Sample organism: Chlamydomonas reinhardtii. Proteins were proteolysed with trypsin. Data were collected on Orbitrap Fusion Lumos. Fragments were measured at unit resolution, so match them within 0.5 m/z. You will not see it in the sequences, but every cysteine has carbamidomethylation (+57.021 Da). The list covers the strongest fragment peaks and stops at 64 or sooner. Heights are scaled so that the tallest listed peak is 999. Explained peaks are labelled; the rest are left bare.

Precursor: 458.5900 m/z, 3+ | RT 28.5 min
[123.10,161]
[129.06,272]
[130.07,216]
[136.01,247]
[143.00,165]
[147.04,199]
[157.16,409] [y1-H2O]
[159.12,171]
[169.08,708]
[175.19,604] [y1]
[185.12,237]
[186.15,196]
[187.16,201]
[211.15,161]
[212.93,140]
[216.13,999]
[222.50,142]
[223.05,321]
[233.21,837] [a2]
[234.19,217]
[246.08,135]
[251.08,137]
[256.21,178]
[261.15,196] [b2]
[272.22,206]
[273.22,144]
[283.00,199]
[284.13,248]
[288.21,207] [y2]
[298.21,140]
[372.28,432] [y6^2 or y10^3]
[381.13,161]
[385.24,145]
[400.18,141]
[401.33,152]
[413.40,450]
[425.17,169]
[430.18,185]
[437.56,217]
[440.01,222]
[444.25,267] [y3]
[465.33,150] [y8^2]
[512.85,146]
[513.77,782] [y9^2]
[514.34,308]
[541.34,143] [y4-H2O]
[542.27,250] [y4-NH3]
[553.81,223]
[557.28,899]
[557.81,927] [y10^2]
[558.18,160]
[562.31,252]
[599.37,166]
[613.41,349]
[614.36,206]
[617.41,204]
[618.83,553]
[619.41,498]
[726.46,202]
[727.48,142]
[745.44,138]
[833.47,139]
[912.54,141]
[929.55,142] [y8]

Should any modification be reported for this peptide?
Yes, the peptide carries oxidation on M1.

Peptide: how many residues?
Residue count: 12.

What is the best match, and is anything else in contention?
M[Oxidation]ISPSVLADRLR 99%

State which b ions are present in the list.
b2.

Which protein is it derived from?
40S ribosomal protein S25 (CHLRE_08g382500v5, A8IZ36), residues 59 to 70.

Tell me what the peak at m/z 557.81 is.
That peak, m/z 557.81, is y10^2: the last 10 residues (SPSVLADRLR), charge 2+.